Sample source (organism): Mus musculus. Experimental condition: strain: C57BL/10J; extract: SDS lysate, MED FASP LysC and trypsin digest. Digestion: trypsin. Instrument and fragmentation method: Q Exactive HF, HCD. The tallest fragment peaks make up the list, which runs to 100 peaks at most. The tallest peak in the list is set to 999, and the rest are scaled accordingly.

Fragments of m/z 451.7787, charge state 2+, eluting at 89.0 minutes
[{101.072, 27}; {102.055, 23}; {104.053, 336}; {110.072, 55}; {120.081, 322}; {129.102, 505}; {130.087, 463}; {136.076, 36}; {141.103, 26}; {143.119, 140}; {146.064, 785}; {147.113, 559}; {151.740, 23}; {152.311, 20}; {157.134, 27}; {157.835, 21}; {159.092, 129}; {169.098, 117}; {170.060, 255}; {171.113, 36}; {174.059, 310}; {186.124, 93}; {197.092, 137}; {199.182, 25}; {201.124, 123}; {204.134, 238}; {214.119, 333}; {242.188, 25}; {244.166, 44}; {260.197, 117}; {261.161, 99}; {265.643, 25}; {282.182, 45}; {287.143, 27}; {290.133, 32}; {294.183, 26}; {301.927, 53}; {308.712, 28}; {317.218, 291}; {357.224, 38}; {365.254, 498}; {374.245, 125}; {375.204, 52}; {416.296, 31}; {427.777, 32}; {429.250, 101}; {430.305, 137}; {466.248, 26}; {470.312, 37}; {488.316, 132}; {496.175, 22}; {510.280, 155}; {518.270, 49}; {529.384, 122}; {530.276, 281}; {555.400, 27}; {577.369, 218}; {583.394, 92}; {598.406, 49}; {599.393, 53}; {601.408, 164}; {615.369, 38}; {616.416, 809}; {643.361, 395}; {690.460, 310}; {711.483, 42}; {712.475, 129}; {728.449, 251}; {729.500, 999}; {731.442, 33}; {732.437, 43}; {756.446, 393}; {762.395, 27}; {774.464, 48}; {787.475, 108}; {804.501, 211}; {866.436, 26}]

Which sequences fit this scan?
(ac)-MLSRLLK 99%

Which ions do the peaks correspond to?
104.053 (imm M), 129.102 (y1-H2O), 130.087 (y1-NH3), 146.064 (a1), 147.113 (y1), 174.059 (b1), 201.124 (internal-LS), 242.188 (y2-H2O), 260.197 (y2), 265.643 (b4 2+), 287.143 (b2), 308.712 (y5 2+), 357.224 (internal-LSR), 365.254 (y6 2+), 470.312 (internal-LSRL), 529.384 (y4), 530.276 (b4), 598.406 (y5-H2O), 599.393 (y5-NH3), 615.369 (a5), 616.416 (y5), 643.361 (b5), 711.483 (y6-H2O), 712.475 (y6-NH3), 728.449 (a6), 729.500 (y6), 756.446 (b6)
Probably co-isolated: VNLFILGK/2 at m/z 452.29, with 204.134 (y2), 214.119 (b2), 317.218 (y3), 430.305 (y4), 577.369 (y5), 690.460 (y6), 804.501 (y7)